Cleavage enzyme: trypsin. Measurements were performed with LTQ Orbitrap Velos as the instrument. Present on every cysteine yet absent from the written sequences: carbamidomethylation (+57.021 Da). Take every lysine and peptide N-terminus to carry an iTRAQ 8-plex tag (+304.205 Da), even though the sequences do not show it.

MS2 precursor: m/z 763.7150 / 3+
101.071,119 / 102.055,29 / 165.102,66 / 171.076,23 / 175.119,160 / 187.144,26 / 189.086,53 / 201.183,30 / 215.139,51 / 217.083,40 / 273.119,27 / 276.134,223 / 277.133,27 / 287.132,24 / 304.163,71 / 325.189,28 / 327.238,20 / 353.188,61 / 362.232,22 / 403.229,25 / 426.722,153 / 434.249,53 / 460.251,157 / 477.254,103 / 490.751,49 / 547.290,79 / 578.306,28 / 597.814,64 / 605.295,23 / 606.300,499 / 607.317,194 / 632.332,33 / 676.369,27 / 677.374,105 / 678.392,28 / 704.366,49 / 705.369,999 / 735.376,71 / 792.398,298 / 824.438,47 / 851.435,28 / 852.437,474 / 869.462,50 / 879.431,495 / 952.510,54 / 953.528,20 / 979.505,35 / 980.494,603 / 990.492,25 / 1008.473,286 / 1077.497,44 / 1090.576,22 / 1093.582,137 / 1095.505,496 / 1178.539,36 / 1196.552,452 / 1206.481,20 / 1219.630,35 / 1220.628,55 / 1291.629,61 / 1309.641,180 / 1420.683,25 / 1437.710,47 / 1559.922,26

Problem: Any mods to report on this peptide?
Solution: None to report.

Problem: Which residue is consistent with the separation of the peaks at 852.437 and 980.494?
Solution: That is a gap of 128.057, so it matches glutamine (Q) (residue mass 128.059).

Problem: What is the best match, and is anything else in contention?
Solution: GDEVFQLTSESGQFGVER
Est. probability: 99%

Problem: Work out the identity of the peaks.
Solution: imm Q (101.07); imm E (102.06); internal-TS-H2O (171.08); y1+ (175.12); internal-LT-CO (187.14); internal-TS (189.09); internal-LT (215.14); internal-SE (217.08); internal-SGQ (273.12); internal-FQ (276.13); y2-NH3+ (287.13); y2+ (304.16); b1+ (362.23); y3+ (403.23); y4+ (460.25); b2+ (477.25); a3+ (578.31); b3+ (606.30); y5+ (607.32); a4+ (677.37); b4+ (705.37); y6+ (735.38); y7+ (792.40); a5+ (824.44); b5+ (852.44); y8+ (879.43); b6+ (980.49); y9+ (1008.47); y10-H2O+ (1077.50); b7+ (1093.58); y10+ (1095.51); y11-H2O+ (1178.54); y11+ (1196.55); y12-H2O+ (1291.63); y12+ (1309.64); y13-NH3+ (1420.68); y13+ (1437.71)

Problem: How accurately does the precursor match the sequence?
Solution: That is an error of +0.2 ppm, since the calculated m/z is 763.7149.

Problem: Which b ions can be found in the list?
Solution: b1, b2, b3, b4, b5, b6 and b7.